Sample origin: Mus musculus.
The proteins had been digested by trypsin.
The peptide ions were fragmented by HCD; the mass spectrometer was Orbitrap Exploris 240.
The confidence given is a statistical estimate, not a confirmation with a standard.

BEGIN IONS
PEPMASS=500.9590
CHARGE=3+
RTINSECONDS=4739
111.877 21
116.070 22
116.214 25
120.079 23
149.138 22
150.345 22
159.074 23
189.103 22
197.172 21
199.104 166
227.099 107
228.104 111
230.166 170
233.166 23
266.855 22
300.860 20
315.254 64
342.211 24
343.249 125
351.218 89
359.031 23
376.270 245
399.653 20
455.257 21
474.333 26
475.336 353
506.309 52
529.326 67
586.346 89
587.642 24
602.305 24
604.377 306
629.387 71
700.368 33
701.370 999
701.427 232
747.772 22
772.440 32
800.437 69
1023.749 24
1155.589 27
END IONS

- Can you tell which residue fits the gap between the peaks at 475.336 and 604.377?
  gap=129.041; residue=glutamate (E); residue mass=129.043

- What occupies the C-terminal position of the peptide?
  It is lysine (K).

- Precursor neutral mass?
  1499.855 Da, which is the difference m/z − 1.00728 multiplied by 3.

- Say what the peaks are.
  {"376.270": "y1", "475.336": "y2", "604.377": "y3", "701.427": "y4", "351.218": "y4++", "343.249": "b1", "529.326": "b2", "586.346": "b3", "701.370": "b4", "800.437": "b5", "342.211": "y4-H2O++", "315.254": "a1", "772.440": "a5", "199.104": "PE-CO internal", "227.099": "PE internal", "230.166": "tag ion"}

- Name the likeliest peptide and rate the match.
  [TMT6plex]-LWGDVPEVK[TMT6plex]
P(correct): 99%

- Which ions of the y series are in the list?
  y1, y2, y3 and y4.